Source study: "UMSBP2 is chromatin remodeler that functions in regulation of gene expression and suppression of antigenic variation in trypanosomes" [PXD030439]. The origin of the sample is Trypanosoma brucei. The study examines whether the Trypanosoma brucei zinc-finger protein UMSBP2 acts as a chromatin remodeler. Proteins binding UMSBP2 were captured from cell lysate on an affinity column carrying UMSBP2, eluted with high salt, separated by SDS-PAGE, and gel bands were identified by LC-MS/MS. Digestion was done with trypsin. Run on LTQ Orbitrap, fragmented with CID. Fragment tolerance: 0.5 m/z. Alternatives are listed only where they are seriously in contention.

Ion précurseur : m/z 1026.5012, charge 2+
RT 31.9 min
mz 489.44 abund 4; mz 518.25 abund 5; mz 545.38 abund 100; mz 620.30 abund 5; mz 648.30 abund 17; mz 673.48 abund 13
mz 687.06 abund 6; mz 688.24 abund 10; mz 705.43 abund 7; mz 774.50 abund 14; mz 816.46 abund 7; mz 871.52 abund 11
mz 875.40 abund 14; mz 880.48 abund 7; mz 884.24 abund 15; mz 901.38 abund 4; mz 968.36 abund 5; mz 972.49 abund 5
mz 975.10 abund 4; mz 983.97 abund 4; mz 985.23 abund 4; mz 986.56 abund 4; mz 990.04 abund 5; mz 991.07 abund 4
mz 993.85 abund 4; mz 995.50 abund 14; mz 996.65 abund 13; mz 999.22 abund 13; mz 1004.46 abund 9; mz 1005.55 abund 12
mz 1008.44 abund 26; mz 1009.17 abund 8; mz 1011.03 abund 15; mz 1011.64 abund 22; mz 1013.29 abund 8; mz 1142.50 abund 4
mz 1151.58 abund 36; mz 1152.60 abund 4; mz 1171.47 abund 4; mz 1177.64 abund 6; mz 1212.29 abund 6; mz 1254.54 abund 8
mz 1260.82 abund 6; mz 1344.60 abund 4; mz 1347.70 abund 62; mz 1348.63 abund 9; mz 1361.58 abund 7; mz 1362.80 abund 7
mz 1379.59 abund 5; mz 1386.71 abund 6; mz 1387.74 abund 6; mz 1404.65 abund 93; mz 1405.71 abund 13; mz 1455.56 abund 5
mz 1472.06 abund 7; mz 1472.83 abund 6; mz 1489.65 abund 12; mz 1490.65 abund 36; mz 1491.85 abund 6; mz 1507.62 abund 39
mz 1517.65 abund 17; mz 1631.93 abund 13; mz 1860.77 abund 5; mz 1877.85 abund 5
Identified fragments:
y4	545.38
y5	673.48
y6	774.50
y7	875.40
y9	1151.58
y11	1347.70
y12	1404.65
y13	1517.65
y14	1631.93
y14^2+	816.46
y15^2+	880.48
b5	648.30
b6	705.43
b8	901.38
b10	1177.64
b12	1379.59
b13	1507.62
b16	1877.85
y8-H2O	1004.46
y8-NH3	1005.55
y12-H2O	1386.71
y15-H2O^2+	871.52
b4-NH3	518.25
b6-NH3	688.24
b8-NH3	884.24
b12-H2O	1361.58
b12-NH3	1362.80
b13-H2O	1489.65
b13-NH3	1490.65
b16-NH3	1860.77
a5	620.30
y9 M+1	1152.60
y11 M+1	1348.63
y12 M+1	1405.71
b13-NH3 M+1	1491.85
Likeliest peptide: YEQNLGPVEFTTQPVC[+71.0371]R, moderate
Observed mass: 2050.988 Da